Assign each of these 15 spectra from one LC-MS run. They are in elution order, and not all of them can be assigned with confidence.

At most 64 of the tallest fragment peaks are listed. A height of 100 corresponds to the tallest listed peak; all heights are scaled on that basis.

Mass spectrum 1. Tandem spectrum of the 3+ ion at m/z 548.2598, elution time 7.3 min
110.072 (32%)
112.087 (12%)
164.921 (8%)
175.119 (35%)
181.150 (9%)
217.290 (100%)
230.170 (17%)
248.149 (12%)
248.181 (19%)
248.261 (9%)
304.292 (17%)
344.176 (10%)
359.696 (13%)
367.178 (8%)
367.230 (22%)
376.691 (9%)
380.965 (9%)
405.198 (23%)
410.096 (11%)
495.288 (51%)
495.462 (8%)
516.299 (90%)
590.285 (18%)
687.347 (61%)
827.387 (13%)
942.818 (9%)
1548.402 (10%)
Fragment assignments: 110.07 = Imm-H; 112.09 = Imm-R-NH3; 175.12 = y1; 230.17 = tag ion; 248.15 = b2²⁺; 344.18 = y7²⁺; 367.23 = b1; 376.69 = b4²⁺; 405.20 = b5²⁺; 495.29 = b2; 590.29 = y6; 687.35 = y7
Putative peptide: [TMT6plex]-HQPC[Carbamidomethyl]GM[Oxidation]PGTAGER (prob. 0.90)
Precursor error: +1.3 ppm
Neutral mass: 1641.758 Da
Order not shown by the fragments: P3-C4, G8-E12

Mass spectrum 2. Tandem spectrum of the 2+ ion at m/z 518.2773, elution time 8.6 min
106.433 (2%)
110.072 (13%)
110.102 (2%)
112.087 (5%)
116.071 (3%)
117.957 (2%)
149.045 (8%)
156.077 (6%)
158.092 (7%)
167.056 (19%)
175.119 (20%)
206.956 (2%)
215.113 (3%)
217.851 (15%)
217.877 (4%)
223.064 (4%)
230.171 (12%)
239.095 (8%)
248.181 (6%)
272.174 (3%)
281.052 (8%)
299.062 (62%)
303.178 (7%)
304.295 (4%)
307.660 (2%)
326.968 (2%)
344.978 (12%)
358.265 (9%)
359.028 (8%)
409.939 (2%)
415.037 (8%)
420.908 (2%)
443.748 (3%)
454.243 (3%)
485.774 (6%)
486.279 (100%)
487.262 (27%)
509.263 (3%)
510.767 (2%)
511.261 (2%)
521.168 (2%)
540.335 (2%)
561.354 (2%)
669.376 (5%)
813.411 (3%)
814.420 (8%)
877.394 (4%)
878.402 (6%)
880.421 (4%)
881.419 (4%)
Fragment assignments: no ion series assigned
Putative peptide: unknown
Neutral mass: 1034.540 Da

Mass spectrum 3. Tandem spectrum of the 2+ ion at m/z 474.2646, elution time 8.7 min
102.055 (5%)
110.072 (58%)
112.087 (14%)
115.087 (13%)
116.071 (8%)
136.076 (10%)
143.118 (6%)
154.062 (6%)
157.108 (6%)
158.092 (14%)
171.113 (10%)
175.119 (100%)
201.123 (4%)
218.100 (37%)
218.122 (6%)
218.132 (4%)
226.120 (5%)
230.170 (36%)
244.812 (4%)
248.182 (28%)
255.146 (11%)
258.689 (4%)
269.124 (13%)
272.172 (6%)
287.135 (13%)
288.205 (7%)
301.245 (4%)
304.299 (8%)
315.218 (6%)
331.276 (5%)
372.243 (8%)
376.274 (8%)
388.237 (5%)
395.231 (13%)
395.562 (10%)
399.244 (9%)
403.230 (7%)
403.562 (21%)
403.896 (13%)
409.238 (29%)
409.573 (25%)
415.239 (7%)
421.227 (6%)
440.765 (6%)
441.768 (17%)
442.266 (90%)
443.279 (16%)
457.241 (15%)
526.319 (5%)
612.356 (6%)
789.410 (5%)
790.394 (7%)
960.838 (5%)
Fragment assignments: no ion series assigned
Putative peptide: unassigned
Neutral mass: 946.515 Da

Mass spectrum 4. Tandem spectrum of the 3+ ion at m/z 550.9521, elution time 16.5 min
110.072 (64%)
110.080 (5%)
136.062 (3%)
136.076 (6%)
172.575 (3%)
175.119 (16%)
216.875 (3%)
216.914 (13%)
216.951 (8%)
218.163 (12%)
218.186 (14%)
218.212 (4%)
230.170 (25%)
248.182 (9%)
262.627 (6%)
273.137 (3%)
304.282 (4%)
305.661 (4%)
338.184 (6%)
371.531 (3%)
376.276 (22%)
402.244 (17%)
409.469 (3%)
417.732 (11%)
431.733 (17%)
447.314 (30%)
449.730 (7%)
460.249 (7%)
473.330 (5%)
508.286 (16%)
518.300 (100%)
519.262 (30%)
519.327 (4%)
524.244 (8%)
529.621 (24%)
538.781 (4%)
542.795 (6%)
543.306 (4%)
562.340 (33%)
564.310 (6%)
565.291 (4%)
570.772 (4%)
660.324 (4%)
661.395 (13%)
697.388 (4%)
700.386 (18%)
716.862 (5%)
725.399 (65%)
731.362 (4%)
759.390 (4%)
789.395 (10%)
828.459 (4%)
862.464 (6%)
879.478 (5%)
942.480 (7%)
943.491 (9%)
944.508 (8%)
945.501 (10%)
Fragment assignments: no ion series assigned
Putative peptide: none found
Neutral mass: 1649.834 Da

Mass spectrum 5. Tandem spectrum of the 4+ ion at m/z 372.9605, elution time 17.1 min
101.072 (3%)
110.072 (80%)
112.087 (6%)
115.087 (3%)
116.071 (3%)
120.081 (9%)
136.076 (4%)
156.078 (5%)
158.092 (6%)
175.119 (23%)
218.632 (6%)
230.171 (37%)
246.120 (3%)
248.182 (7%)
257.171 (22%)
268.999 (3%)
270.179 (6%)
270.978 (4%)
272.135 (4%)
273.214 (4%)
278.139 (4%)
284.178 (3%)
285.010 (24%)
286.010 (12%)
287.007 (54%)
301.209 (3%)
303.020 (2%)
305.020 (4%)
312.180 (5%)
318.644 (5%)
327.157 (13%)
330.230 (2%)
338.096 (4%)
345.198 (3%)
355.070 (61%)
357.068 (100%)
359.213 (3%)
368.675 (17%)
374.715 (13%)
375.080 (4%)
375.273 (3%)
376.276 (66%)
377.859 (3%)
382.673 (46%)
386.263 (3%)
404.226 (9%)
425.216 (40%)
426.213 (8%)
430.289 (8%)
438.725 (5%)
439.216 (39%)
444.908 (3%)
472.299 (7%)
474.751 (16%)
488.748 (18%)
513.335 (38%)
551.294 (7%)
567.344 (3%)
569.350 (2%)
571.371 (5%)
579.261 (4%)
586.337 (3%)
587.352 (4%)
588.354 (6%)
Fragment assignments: no ion series assigned
Putative peptide: unknown
Neutral mass: 1487.813 Da

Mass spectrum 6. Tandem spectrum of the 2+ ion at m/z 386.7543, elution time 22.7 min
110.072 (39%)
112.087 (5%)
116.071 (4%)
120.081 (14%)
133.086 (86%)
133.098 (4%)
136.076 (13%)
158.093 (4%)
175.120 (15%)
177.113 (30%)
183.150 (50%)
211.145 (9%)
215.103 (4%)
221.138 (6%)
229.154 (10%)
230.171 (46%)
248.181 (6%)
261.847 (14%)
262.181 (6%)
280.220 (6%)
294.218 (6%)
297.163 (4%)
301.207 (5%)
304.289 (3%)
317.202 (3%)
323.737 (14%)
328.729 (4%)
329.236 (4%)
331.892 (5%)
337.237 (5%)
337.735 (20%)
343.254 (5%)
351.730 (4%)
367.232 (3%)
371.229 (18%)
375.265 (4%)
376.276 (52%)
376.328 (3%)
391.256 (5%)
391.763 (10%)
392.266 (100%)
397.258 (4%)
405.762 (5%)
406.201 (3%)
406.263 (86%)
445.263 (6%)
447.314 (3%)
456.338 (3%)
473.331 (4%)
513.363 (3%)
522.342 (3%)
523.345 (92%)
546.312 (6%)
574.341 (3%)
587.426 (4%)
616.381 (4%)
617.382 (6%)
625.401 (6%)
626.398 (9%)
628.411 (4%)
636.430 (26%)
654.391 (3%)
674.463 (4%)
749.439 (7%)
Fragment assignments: no ion series assigned
Putative peptide: no reliable match
Neutral mass: 771.494 Da

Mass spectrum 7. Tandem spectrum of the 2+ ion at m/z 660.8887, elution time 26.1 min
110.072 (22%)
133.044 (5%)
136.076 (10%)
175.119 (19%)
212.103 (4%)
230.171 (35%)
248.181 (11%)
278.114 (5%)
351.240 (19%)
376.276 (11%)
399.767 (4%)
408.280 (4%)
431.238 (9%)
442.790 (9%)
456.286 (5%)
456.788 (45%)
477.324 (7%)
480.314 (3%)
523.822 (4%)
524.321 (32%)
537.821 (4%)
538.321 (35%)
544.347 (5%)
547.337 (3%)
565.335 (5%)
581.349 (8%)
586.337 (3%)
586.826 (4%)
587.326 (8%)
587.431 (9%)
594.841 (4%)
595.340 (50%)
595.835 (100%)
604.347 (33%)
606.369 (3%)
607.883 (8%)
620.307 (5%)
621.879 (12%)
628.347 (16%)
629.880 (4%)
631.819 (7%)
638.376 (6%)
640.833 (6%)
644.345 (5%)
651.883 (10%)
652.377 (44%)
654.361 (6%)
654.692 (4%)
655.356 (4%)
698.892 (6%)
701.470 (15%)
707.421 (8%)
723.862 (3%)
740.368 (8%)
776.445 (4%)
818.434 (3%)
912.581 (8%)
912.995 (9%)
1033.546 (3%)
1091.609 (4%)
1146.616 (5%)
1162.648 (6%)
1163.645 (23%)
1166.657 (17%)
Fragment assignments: 136.08 = Imm-Y; 230.17 = tag ion; 456.79 = b4²⁺; 538.32 = b5²⁺; 586.34 = b6-H2O²⁺; 586.83 = b6-NH3²⁺; 587.43 = b1; 595.34 = b6²⁺; 620.31 = y5; 651.88 = precursor-H2O²⁺; 652.38 = precursor-NH3²⁺; 701.47 = b2; 912.58 = b4
Putative peptide: [TMT6plex]-K[TMT6plex]NPNYNL (prob. 0.50)
Neutral mass: 1319.763 Da

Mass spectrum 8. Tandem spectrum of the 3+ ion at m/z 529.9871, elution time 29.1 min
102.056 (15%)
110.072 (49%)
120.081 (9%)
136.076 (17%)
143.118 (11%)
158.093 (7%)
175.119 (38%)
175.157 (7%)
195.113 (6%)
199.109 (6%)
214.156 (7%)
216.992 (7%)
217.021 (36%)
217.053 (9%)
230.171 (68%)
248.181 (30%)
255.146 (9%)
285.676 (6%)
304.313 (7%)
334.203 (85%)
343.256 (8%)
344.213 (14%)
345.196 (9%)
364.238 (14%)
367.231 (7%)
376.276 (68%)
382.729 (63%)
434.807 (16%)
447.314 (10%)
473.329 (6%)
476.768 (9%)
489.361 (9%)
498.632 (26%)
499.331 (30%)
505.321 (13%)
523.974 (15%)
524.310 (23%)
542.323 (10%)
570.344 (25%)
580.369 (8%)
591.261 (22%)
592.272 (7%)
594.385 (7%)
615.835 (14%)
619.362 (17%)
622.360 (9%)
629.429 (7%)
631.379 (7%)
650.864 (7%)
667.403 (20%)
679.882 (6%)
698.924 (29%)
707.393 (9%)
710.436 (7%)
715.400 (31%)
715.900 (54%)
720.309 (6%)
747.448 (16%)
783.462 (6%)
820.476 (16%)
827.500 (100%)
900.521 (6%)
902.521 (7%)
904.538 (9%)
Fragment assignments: 102.06 = Imm-E; 230.17 = tag ion; 364.24 = b4²⁺; 376.28 = y1; 505.32 = y2; 524.31 = precursor-NH3³⁺; 542.32 = b7²⁺; 619.36 = y3; 710.44 = b4-NH3
Putative peptide: [TMT6plex]-RVLELENEK[TMT6plex] (prob. 0.45)
Neutral mass: 1586.939 Da

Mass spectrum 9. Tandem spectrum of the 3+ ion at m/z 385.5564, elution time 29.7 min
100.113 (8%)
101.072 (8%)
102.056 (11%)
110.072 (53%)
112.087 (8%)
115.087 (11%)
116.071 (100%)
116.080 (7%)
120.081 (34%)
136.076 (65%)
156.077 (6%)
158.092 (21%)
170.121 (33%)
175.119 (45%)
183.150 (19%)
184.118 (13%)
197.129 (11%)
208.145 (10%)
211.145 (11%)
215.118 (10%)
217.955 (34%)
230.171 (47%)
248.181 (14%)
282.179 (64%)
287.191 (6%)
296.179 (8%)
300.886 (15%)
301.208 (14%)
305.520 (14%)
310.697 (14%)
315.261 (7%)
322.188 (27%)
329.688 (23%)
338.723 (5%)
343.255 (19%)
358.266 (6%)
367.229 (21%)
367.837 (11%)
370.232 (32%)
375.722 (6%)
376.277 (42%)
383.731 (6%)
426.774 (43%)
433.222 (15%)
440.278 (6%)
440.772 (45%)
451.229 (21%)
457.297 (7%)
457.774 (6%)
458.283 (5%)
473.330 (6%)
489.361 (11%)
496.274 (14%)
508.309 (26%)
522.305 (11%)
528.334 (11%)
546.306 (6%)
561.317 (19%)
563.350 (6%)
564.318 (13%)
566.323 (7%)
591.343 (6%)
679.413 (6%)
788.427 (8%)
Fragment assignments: no ion series assigned
Putative peptide: unidentified
Neutral mass: 1153.647 Da

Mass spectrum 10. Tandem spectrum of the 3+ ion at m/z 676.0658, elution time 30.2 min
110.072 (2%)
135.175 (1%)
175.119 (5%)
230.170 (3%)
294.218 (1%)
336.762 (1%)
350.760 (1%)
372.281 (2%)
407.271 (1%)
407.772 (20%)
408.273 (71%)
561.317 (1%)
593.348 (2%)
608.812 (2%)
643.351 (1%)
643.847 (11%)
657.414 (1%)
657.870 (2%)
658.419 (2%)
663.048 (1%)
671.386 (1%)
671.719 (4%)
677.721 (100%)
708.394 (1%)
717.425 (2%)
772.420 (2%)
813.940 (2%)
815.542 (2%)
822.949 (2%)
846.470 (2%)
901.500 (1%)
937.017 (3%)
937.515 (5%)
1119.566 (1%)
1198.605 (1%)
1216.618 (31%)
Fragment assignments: 175.12 = y1; 230.17 = tag ion
Putative peptide: [TMT6plex]-PALAGAK[TMT6plex]AQEGRWGR (prob. 0.30); alternatively [TMT6plex]-K[TMT6plex]LQFFC[Carbamidomethyl]DPRK[TMT6plex] (prob. 0.10)
Neutral mass: 2025.176 Da

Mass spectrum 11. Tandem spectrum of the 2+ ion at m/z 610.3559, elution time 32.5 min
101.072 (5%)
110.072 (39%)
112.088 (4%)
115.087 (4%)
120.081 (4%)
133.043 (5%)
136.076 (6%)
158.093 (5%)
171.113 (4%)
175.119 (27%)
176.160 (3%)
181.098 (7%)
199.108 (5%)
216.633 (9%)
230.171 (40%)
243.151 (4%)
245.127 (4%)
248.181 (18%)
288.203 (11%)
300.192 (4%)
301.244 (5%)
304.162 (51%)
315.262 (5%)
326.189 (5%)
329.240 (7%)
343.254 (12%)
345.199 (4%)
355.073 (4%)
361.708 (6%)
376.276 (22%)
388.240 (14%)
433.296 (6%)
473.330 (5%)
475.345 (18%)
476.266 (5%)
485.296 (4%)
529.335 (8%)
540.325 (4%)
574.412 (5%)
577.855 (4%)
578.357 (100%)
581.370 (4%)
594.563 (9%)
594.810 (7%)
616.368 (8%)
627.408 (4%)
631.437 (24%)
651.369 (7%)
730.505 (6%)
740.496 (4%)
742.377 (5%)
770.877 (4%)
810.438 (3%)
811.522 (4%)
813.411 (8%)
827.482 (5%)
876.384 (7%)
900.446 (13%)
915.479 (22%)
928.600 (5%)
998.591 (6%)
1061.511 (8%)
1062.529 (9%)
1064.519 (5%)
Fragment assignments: 101.07 = Imm-Q; 112.09 = Imm-R-NH3; 158.09 = y1-NH3; 175.12 = y1; 230.17 = tag ion; 245.13 = y2-NH3; 301.24 = a1; 329.24 = b1; 578.36 = precursor-CH4SO²⁺; 627.41 = b4; 740.50 = b5; 811.52 = b6; 827.48 = y8-CH4SO
Putative peptide: [TMT6plex]-VQGILAM[Oxidation]SR (prob. 0.65)
Neutral mass: 1218.697 Da

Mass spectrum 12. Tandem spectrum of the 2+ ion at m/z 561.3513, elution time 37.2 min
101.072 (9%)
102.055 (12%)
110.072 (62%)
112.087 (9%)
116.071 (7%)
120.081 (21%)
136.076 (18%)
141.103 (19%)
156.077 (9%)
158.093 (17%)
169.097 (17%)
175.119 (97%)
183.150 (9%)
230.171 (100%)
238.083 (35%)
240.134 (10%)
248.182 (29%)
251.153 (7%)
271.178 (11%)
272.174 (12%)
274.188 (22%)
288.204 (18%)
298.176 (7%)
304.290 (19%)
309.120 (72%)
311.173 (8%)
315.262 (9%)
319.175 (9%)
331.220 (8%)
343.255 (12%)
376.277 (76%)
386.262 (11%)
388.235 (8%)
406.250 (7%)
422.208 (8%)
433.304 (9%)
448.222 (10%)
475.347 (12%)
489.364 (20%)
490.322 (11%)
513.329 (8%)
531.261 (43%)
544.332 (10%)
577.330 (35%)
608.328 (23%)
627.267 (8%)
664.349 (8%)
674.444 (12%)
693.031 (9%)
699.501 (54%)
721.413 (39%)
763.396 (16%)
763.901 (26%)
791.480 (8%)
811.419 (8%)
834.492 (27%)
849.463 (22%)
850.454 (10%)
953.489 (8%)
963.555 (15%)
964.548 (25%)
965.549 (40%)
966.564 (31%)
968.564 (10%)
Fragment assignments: 112.09 = Imm-R-NH3; 136.08 = Imm-Y; 158.09 = y1-NH3; 175.12 = y1; 230.17 = tag ion; 271.18 = y2-NH3; 288.20 = y2; 331.22 = b1; 608.33 = b3; 721.41 = b4; 791.48 = y6; 834.49 = b5
Putative peptide: [TMT6plex]-TYNIILR (prob. 0.60); alternatively [TMT6plex]-TYNLIIR (prob. 0.15)
Neutral mass: 1120.688 Da

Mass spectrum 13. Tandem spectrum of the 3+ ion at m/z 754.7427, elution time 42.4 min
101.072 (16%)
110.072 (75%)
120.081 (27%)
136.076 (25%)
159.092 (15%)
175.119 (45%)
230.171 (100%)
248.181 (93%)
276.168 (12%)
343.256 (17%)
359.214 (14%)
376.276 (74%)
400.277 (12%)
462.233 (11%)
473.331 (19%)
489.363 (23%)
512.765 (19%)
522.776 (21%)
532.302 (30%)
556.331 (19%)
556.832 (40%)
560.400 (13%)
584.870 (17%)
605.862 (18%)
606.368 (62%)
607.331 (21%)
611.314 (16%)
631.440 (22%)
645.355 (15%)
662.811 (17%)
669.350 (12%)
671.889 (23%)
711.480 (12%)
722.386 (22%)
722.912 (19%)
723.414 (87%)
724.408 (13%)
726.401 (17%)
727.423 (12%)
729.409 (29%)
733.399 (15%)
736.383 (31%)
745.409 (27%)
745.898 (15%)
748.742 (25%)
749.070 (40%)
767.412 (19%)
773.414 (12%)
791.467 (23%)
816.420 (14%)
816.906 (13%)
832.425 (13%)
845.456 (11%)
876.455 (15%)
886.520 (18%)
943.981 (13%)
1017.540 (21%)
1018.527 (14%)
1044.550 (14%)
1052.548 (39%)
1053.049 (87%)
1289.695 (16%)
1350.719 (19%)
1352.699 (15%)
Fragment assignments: no ion series assigned
Putative peptide: not identified
Neutral mass: 2261.206 Da

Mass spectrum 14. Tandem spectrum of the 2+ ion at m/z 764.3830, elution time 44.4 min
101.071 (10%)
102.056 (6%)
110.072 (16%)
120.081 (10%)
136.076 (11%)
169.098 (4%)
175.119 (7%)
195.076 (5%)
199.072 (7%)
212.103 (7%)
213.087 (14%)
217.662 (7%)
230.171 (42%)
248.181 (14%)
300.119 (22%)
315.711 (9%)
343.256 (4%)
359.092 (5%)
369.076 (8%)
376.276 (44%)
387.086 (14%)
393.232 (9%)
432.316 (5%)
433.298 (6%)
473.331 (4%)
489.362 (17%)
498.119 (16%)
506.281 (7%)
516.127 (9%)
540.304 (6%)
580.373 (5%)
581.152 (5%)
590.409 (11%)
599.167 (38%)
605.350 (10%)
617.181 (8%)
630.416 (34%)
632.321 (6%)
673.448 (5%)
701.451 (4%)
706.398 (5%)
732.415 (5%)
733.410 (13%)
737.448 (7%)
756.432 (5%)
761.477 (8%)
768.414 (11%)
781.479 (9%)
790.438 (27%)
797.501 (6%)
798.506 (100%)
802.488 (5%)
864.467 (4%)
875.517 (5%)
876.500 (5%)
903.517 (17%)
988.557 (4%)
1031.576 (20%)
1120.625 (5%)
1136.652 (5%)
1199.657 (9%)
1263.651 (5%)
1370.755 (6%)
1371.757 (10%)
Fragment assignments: no ion series assigned
Putative peptide: unknown
Neutral mass: 1526.751 Da

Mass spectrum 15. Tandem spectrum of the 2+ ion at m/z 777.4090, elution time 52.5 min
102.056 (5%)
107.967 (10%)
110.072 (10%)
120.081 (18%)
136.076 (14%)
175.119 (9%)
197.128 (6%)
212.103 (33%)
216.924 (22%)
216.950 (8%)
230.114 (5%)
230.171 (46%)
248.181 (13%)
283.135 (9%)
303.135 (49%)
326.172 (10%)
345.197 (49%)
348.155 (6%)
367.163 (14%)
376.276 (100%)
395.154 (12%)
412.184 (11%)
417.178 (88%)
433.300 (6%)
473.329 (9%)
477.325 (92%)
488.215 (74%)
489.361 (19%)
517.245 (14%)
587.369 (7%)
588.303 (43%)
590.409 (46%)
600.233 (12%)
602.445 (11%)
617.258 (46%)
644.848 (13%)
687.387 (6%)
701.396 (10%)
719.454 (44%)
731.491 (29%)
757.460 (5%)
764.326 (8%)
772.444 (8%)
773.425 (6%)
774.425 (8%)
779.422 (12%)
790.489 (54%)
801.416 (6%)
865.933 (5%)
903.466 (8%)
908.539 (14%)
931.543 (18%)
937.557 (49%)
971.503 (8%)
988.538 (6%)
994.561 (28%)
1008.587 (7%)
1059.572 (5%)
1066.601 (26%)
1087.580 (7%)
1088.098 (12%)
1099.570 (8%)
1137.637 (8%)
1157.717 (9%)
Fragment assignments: no ion series assigned
Putative peptide: no peptide assigned
Neutral mass: 1552.803 Da

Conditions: Sample origin: Rattus norvegicus. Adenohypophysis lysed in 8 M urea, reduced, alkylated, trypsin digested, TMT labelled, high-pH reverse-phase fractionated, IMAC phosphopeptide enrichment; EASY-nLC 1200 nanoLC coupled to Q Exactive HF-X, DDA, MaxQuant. Recorded for this sample: material: adenohypophysis; multiplexed conditions: negative control and GnRH (gonadorelin) treated. The protease here was trypsin. The fragments were produced by HCD.